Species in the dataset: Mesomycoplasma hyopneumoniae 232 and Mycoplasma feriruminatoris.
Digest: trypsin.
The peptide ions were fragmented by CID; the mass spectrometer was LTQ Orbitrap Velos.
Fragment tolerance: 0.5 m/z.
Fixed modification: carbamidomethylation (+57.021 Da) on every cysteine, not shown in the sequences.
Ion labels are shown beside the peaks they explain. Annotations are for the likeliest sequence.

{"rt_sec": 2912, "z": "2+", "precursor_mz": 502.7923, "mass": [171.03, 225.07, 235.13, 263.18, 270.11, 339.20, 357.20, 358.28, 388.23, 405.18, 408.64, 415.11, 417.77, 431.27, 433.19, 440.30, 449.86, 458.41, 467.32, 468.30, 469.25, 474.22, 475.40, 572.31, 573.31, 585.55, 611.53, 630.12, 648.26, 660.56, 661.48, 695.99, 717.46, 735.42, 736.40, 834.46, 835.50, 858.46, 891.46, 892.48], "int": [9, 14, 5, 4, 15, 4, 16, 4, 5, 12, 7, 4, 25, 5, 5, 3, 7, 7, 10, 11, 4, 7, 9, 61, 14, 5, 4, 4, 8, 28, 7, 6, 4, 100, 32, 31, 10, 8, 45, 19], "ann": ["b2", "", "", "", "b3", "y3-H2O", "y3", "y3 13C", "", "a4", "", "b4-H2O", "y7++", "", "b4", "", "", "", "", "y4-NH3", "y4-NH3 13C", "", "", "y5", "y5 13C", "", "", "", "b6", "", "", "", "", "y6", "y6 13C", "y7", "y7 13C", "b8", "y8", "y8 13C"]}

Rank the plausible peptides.
IGVYSQPLK (near certain)

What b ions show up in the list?
b2, b3, b4, b6 and b8.

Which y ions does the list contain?
y3, y5, y6, y7 and y8.